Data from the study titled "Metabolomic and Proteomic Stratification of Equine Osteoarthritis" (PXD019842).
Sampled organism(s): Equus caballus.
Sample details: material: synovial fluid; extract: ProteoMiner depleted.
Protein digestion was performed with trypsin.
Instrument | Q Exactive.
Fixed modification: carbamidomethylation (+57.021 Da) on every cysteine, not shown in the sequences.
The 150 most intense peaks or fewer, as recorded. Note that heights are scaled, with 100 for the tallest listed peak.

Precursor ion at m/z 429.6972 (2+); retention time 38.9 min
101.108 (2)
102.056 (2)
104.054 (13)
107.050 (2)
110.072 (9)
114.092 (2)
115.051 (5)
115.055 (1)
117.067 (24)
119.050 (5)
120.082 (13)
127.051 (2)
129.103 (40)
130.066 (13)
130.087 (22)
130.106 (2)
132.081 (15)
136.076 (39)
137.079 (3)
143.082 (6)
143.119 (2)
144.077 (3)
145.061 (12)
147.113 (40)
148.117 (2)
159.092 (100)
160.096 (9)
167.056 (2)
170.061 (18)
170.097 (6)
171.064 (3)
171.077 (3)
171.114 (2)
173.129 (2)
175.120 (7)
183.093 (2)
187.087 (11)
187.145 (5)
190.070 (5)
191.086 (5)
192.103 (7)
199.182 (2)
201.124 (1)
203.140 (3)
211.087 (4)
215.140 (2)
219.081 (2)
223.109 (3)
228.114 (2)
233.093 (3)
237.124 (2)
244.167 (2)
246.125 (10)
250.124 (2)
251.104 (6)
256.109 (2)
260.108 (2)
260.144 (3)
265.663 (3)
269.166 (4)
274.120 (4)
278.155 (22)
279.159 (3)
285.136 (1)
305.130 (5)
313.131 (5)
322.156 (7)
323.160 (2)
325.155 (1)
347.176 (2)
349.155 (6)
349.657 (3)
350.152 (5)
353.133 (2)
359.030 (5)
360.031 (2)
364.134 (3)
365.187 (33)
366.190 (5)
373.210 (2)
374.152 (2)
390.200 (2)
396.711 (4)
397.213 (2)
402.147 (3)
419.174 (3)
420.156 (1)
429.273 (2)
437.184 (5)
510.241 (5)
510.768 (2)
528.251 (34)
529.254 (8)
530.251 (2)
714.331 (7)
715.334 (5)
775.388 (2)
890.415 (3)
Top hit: GSWYSMK (0.99)
Modified residues: none
Formula: C39H55N9O11S
Error: +6.6 ppm
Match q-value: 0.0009
Source protein: Fibrinogen beta chain (FGB, F6PH38)
Position in protein: 476-482
Observed mass: 857.380 Da
Peaks accounted for: imm K = 101.11, imm M = 104.05, a2+ = 117.07, b2-H2O+ = 127.05, y1-H2O+ = 129.10, y1-NH3+ = 130.09, y1-H2O+ isotope = 130.11, imm Y = 136.08, imm Y isotope = 137.08, b2+ = 145.06, y1+ = 147.11, y1+ isotope = 148.12, imm W = 159.09, imm W isotope = 160.10, int. SM-CO = 191.09, int. SM = 219.08, int. YS-CO = 223.11, int. YS-H2O = 233.09, int. SW-CO = 246.13, int. YS = 251.10, int. SW-H2O = 256.11, y2-H2O+ = 260.14, int. SW = 274.12, y2+ = 278.16, y2+ isotope = 279.16, b3-H2O+ = 313.13, int. WY-CO = 322.16, int. WY-CO isotope = 323.16, y3-H2O+ = 347.18, y5-NH3++ = 349.16, y5-NH3++ isotope = 349.66, int. WY = 350.15, y3+ = 365.19, y3+ isotope = 366.19, int. SWY-H2O = 419.17, int. SWY = 437.18, y4-H2O+ = 510.24, y4+ = 528.25, y4+ isotope = 529.25, y5+ = 714.33, y5+ isotope = 715.33